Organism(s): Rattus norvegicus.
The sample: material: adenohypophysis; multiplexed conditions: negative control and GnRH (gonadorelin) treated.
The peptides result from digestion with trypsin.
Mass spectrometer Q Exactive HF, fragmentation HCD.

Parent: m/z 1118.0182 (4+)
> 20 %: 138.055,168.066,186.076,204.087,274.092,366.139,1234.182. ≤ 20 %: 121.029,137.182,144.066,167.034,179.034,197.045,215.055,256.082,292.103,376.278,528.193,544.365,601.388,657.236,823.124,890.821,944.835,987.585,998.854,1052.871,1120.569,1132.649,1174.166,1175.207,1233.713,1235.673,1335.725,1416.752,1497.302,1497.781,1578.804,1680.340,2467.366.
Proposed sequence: (tmt)-K(tmt)N(HexNAc4Hex5NeuAc2)STLC(cam)DLC(cam)IGPAK(tmt) 90%
Cleavages seen: 4 of 13
Order taken from the database: K1-D7, L8-I10, P12-A13
Assignments: 138.055 (HexNAc fragment oxonium), 144.066 (HexNAc fragment oxonium), 168.066 (HexNAc-2H2O oxonium), 186.076 (HexNAc-H2O oxonium), 204.087 (HexNAc oxonium), 274.092 (NeuAc-H2O oxonium), 292.103 (NeuAc oxonium), 366.139 (HexHexNAc oxonium), 376.278 (y1), 528.193 (Hex2HexNAc oxonium), 544.365 (y3), 601.388 (y4), 657.236 (HexHexNAcNeuAc oxonium), 823.124 (Y1+++), 890.821 (Y2+++), 944.835 (Y3+++), 987.585 (y7), 998.854 (Y4+++), 1052.871 (Y5+++), 1132.649 (Y0++), 1234.182 (Y1++), 1335.725 (Y2++), 1416.752 (Y3++), 1497.781 (Y4++), 1578.804 (Y5++), 2467.366 (Y1)